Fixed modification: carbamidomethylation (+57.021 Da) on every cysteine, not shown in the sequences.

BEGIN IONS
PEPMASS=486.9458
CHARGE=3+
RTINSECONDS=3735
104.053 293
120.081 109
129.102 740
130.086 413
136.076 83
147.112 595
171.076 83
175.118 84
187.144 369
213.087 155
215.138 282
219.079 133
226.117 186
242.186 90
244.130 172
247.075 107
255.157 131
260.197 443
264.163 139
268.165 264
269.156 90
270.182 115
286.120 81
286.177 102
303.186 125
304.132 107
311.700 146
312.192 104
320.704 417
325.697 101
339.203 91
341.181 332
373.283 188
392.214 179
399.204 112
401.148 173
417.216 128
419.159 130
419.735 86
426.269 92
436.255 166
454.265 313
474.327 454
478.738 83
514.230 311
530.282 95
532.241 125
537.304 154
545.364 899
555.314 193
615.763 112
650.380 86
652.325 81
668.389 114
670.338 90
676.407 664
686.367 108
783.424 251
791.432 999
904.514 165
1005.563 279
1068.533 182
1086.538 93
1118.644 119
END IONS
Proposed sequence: PDKITLDMATLIK (confidence 0.99)
Modified residues: none
Molecular formula: C65H115N15O20S
Calculated monoisotopic mass: 1457.8164 Da
Error: -0.5 ppm
Share of listed intensity explained: 76%
Cleavages seen: 11 of 12
Protein: V-type proton ATPase catalytic subunit A (SMACR_07533, A0A8S8ZUJ3)
Location: 723-735
Observed mass: 1457.816 Da
Ion assignments: 147.112 -> y1 | 260.197 -> y2 | 373.283 -> y3 | 187.144 -> y3^2 | 474.327 -> y4 | 545.364 -> y5 | 676.407 -> y6 | 791.432 -> y7 | 904.514 -> y8 | 1005.563 -> y9 | 1118.644 -> y10 | 213.087 -> b2 | 341.181 -> b3 | 454.265 -> b4 | 555.314 -> b5 | 783.424 -> b7 | 392.214 -> b7^2 | 1086.538 -> b10 | 129.102 -> y1-18 | 130.086 -> y1-17 | 242.186 -> y2-18 | 436.255 -> b4-18 | 537.304 -> b5-18 | 269.156 -> b5-18^2 | 650.380 -> b6-18 | 325.697 -> b6-18^2 | 1068.533 -> b10-18 | 426.269 -> a4 | 215.138 -> int. IT | 219.079 -> int. DM-28 | 244.130 -> int. DK | 247.075 -> int. DM | 268.165 -> int. ATL-18 | 286.120 -> int. MAT-18 | 286.177 -> int. ATL | 304.132 -> int. MAT | 417.216 -> int. MATL | 419.159 -> int. DMAT | 104.053 -> imm(M)

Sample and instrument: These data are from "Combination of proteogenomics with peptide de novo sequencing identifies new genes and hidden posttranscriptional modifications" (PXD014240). The sample was prepared from Sordaria macrospora. Recorded for this sample: strain: R19027 (wild type); genotype: wild type; genome: PRJNA391581; material: mycelium; time: 7 days; medium: BMM liquid medium; method: trypsin digestion, pH 8. Protease used: trypsin.